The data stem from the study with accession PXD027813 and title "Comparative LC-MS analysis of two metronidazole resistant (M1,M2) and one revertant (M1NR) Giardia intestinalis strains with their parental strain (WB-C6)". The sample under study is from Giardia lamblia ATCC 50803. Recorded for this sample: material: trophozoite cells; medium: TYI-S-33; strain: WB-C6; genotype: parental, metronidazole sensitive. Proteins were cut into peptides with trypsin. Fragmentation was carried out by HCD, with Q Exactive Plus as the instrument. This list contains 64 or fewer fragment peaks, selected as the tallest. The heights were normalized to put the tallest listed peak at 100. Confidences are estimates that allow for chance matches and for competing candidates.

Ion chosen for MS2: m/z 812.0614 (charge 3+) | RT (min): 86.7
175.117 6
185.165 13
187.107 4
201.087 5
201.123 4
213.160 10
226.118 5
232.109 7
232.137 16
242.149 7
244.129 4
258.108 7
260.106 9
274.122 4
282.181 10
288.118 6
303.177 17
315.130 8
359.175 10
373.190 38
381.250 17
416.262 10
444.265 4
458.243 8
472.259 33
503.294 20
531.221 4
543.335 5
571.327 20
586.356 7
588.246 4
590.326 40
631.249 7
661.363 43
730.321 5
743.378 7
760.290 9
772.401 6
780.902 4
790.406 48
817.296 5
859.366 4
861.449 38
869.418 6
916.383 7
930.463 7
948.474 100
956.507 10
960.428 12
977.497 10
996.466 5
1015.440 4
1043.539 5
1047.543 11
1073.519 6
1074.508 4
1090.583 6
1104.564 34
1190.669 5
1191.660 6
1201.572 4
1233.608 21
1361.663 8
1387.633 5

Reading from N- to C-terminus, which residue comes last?
R, that is, arginine.

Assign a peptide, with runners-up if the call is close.
VIC(cam)VVGDGC(cam)LQEGVSAEASSLAGR
Reliability: 0.99
Other contenders: none in contention

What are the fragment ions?
175.117 y1 +R
232.137 y2 +G
303.177 y3 +A
416.262 y4 +L
503.294 y5 +S
590.326 y6 +S
661.363 y7 +A
790.406 y8 +E
861.449 y9 +A
948.474 y10 +S
1047.543 y11 +V
1104.564 y12 +G
1233.608 y13 +E
1361.663 y14 +Q
213.160 b2 +VI
373.190 b3 +C(cam)
472.259 b4 +V
571.327 b5 +V
743.378 b7 +GD
960.428 b9 +GC(cam)
1073.519 b10 +L
1201.572 b11 +Q
1387.633 b13 +EG
772.401 y8-H2O
930.463 y10-H2O
185.165 a2
444.265 a4
543.335 a5
187.107 internal VS
201.087 internal AE
201.123 internal SL
226.118 internal GVS-H2O
242.149 internal LQ
244.129 internal GVS
258.108 internal QE
260.106 internal C(cam)V
274.122 internal IC(cam)
288.118 internal SAE
315.130 internal QEG
359.175 internal C(cam)VV
531.221 internal C(cam)LQE

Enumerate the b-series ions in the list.
b2, b3, b4, b5, b7, b9, b10, b11 and b13.

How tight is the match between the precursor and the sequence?
Calculated m/z 812.0615 implies an error of -0.2 ppm.

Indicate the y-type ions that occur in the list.
y1, y2, y3, y4, y5, y6, y7, y8, y9, y10, y11, y12, y13 and y14.